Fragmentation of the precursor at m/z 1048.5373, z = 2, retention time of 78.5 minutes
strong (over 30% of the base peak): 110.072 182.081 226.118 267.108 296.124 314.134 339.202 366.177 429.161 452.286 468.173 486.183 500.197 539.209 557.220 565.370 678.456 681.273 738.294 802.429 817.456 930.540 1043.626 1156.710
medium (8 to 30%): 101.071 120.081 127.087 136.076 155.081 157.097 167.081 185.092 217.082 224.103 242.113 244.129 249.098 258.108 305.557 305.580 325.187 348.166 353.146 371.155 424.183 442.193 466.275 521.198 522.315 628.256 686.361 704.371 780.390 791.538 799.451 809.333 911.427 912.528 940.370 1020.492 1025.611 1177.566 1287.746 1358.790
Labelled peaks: 366.18 = b3, 429.16 = internal PSED, 1043.63 = b9, 930.54 = b8, 226.12 = internal PQ, 681.27 = y6, 1156.71 = b10, 738.29 = y7, 817.46 = b7, 267.11 = b2, 678.46 = internal PQLLLL, 339.20 = internal PQL, 452.29 = internal PQLL, 565.37 = internal PQLLL, 296.12 = internal PSE-H2O, 500.20 = internal PSEDA, 110.07 = imm(H), 314.13 = internal PSE, 182.08 = y1, 185.09 = internal PS, 704.37 = b6, 1287.75 = b11, 157.10 = internal PS-CO, 217.08 = internal SE, 809.33 = y8, 224.10 = internal GPS-H2O, 912.53 = b8-H2O, 1358.79 = b12, 249.10 = b2-H2O, 136.08 = imm(Y), 348.17 = b3-H2O, 155.08 = internal GP, 522.32 = b9^2+, 167.08 = internal PS-H2O, 242.11 = internal GPS, 799.45 = b7-H2O, 686.36 = b6-H2O, 371.16 = internal GPSE, 325.19 = internal VPQ, 1025.61 = b9-H2O, 127.09 = internal GP-CO, 101.07 = imm(Q), 940.37 = y9
Leading candidate: EHVPQLLLLLMAGPSEDAY (firm, 99%)
Formula: C95H150N22O29S | Precursor mass error: -2.8 ppm | Intensity explained: 73% | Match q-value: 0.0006 | Source protein: Collagen alpha-3(VI) chain (Col6a3, E9PWQ3) | Protein's organism: Mus musculus | Residues whose order the peaks leave open: E1-H2, P4-L6, P14-A18

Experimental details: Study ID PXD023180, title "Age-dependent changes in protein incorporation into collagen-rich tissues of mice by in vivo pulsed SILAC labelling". The sample was sourced from Mus musculus. Sample conditions: treatment: pulsed SILAC heavy lysine diet. The proteins had been digested by trypsin. Peptides were fragmented with HCD.